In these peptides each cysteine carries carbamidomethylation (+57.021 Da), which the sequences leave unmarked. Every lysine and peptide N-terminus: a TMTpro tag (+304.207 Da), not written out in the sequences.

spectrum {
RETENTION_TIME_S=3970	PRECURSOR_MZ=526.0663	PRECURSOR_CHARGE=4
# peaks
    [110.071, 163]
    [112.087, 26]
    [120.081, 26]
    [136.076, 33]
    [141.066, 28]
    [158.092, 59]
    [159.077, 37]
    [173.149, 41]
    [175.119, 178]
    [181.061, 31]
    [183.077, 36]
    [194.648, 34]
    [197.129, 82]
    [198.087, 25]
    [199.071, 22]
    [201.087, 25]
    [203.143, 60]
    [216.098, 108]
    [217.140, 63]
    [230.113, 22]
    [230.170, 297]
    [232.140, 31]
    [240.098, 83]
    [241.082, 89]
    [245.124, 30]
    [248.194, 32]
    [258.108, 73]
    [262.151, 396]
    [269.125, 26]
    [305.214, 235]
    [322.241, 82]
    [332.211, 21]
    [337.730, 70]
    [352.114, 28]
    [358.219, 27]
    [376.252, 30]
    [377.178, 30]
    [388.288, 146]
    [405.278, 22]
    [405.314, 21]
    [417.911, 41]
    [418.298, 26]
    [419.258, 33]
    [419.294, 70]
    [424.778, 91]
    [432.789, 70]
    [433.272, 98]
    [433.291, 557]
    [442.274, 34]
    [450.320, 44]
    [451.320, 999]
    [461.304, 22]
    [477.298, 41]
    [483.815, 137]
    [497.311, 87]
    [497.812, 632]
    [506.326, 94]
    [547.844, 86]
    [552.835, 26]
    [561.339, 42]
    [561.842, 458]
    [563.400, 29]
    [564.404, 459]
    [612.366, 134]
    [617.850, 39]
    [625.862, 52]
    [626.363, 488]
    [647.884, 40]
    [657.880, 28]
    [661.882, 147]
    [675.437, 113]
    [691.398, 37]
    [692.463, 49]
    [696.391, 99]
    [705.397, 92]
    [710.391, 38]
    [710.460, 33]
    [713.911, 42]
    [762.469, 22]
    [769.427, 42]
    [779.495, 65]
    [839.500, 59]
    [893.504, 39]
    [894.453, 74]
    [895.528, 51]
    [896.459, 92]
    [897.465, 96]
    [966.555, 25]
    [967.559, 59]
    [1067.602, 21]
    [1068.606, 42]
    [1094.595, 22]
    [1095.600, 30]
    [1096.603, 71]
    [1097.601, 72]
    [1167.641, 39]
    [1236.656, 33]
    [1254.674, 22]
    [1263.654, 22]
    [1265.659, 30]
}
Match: QKEQEASQLK 99%
Mods: only the fixed ones
Molecular formula: C73[13C]21H160N18[15N]6O28
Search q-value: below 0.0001
Protein: Unconventional myosin-XVIIIb (MYO18B, Q8IUG5)
Position in protein: 1650-1659
Order taken from the database: none
Peak labels: y1 (451.32), y2 (564.40), y3 (692.46), y4 (779.50), b1 (433.27), b2^2 (433.29), b3^2 (497.81), b4^2 (561.84), b5^2 (626.36), b6^2 (661.88), b7^2 (705.40), b8^2 (769.43), y3-NH3 (675.44), y4-NH3 (762.47), b2-NH3^2 (424.78), b4-H2O^2 (552.84), b5-NH3^2 (617.85), b7-H2O^2 (696.39), a1 (405.28), internal-AS-H2O (141.07), internal-AS (159.08), internal-EA-H2O (183.08), internal-SQ-H2O (198.09), internal-EA (201.09), internal-SQ (216.10), internal-EQ-CO (230.11), internal-EQ-H2O (240.10), internal-EQ (258.11), whole tag (305.21)

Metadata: Sampled organism(s): Homo sapiens. Proteins were subjected to digestion with trypsin. Spectra were acquired by HCD fragmentation; the instrument was Orbitrap Exploris 480.